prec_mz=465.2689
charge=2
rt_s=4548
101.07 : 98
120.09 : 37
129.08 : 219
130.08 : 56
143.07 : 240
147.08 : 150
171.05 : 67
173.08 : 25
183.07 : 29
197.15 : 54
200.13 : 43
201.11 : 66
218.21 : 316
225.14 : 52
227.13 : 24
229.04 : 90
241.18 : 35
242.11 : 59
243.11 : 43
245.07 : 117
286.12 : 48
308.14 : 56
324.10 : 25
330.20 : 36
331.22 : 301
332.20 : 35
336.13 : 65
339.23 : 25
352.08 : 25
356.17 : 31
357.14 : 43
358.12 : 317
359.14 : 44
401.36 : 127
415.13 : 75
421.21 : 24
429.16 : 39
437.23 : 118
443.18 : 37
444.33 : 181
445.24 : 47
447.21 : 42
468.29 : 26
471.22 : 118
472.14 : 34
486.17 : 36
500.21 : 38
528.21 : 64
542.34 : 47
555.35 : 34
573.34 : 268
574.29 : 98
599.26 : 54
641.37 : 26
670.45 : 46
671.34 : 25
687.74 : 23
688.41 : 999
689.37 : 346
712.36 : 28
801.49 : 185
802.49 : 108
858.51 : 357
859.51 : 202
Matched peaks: y1 +K (147.08); y2 +A (218.21); y3 +I (331.22); y4 +I (444.33); y5 +E (573.34); y6 +D (688.41); y7 +L (801.49); y7^2+ (401.36); y8 +G (858.51); b2 +AG (129.08); b3 +L (242.11); b4 +D (357.14); b5 +E (486.17); b6 +I (599.26); b7 +I (712.36); y2-H2O (200.13); y2-NH3 (201.11); y5-H2O (555.35); y6-H2O (670.45); b4-H2O (339.23); b5-H2O (468.29); a2 (101.07); y4 M+1 (445.24); y5 M+1 (574.29); y6 M+1 (689.37); y7 M+1 (802.49); y8 M+1 (859.51)
Shortlist:
* AGLDEIIAK: 99%
Modifications: none | Chemical formula: C41H72N10O14 | Calculated monoisotopic mass: 928.5229 Da | Mass error: +0.3 ppm | Share of listed intensity explained: 66% | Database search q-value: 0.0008 | Precursor neutral mass: 928.523 Da | Termini: one end was not made by the enzyme | Order not shown by the fragments: none

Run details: This sample is of Homo sapiens origin. Conditions of this sample: material: skeletal muscle biopsy; clinical group: healthy (no neuromuscular disorder); extract: whole tissue protein lysate, tryptic digest. Digestion enzyme: trypsin. Instrument used: Orbitrap Fusion Lumos. Fragmentation used: HCD. Fragment tolerance: 0.5 m/z.